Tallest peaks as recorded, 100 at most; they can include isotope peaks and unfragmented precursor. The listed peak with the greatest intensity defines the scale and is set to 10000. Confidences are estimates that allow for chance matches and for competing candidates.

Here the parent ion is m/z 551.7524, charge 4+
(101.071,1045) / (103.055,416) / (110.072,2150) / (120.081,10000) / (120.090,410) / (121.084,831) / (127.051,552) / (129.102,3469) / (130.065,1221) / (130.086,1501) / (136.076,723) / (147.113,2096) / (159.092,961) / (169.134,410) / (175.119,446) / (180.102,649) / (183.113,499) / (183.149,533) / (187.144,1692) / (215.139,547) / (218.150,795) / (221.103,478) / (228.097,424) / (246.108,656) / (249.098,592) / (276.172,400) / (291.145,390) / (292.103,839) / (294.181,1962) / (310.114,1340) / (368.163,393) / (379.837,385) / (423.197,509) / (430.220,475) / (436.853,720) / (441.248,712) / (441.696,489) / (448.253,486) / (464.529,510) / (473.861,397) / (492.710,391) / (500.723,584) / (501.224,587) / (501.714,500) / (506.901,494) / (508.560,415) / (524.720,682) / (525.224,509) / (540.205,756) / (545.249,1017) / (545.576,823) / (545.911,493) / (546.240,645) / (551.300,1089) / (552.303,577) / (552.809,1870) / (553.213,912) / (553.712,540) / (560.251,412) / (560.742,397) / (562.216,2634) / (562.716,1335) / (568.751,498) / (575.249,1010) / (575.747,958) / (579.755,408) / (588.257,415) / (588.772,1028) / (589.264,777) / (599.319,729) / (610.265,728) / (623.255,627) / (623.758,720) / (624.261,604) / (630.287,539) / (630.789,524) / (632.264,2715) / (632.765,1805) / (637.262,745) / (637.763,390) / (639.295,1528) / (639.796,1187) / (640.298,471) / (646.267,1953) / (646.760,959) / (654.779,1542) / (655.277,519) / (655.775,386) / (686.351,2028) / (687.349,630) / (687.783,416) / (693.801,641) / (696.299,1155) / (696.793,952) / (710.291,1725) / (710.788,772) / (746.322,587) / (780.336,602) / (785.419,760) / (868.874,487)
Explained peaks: none made
Putative IDs: none found

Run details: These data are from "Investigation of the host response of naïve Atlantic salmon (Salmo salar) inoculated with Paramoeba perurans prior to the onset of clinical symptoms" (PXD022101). The sample was sourced from Salmo salar. Recorded for this sample: material: blood serum. Digest: trypsin. Run on Q Exactive, fragmented with HCD.